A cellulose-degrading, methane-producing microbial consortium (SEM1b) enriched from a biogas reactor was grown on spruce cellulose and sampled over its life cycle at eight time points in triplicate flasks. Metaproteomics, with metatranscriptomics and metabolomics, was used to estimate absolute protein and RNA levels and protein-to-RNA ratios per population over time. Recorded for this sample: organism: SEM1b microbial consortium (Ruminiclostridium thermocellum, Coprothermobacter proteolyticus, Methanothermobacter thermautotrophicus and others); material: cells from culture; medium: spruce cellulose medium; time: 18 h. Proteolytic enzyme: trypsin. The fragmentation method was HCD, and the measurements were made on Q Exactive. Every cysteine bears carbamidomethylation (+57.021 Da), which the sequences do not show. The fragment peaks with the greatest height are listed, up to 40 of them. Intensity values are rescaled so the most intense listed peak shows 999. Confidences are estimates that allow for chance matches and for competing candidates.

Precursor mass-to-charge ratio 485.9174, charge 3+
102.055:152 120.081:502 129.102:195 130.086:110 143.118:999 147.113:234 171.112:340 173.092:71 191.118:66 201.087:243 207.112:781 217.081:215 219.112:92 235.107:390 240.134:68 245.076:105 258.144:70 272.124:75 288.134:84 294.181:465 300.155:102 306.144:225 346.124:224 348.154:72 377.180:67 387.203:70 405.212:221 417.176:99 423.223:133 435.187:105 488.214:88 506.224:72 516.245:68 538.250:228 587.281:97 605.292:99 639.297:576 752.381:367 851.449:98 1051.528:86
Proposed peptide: AVSFAEVLTDEFK (prob. 99%)
Modifications: none | Chemical formula: C67H102N14O22 | Error: +0.7 ppm | Share of listed intensity explained: 94% | Backbone bonds with an ion: 10 of 12 | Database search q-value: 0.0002 | Source protein: Serine hydroxymethyltransferase (glyA, A3DEB1) | Species: Acetivibrio thermocellus
Ion assignments: 102.06 (immonium E), 120.08 (immonium F), 129.10 (y1-H2O), 130.09 (y1-NH3), 143.12 (a2), 147.11 (y1), 171.11 (b2), 173.09 (int(AE-CO)), 191.12 (int(FA-CO)), 201.09 (int(AE)), 207.11 (int(SF-CO)), 217.08 (int(TD)), 219.11 (int(FA)), 235.11 (int(SF)), 240.13 (b3-H2O), 245.08 (int(DE)), 258.14 (b3), 288.13 (int(SFA-H2O)), 294.18 (y2), 300.16 (int(AEV)), 306.14 (int(SFA)), 346.12 (int(TDE)), 348.15 (int(FAE)), 387.20 (b4-H2O), 405.21 (b4), 423.22 (y3), 435.19 (int(SFAE)), 538.25 (y4), 587.28 (b6-H2O), 605.29 (b6), 639.30 (y5), 752.38 (y6), 851.45 (y7), 1051.53 (y9)